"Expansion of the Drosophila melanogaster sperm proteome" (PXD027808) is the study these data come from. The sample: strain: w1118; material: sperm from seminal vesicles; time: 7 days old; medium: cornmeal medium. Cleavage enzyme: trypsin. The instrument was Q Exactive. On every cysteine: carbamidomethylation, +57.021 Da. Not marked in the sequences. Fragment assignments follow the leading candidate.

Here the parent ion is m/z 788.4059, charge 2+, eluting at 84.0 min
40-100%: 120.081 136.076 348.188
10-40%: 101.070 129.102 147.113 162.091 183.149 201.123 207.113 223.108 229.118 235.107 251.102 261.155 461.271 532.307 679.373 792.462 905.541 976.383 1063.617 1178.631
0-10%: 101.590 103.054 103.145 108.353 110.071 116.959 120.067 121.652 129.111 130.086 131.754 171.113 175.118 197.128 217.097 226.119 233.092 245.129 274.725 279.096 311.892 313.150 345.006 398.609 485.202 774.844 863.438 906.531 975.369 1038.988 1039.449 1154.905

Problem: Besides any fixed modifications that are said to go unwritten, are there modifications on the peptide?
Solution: The answer is no.

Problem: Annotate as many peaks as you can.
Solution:
y1 +K 147.113
y2 +N 261.155
y3 +S 348.188
y4 +I 461.271
y5 +A 532.307
y6 +F 679.373
y7 +L 792.462
y8 +L 905.541
y10 +GT 1063.617
y11 +D 1178.631
b2 +FS 235.107
y1-H2O 129.102
y1-NH3 130.086
b2-H2O 217.097
a2 207.113
internal IS 201.123
internal SY-CO 223.108
internal SY-H2O 233.092
internal SY 251.102
internal YD 279.096
immonium F 120.081
immonium Y 136.076

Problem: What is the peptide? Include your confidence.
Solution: FSYDGTLLFAISNK
Reliability: confident, 99%

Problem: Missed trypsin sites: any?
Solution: None were missed.

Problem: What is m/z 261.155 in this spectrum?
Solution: m/z 261.155 is due to y2, that is, the last 2 residues (NK), charge 1+.

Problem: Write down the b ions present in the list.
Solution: b2.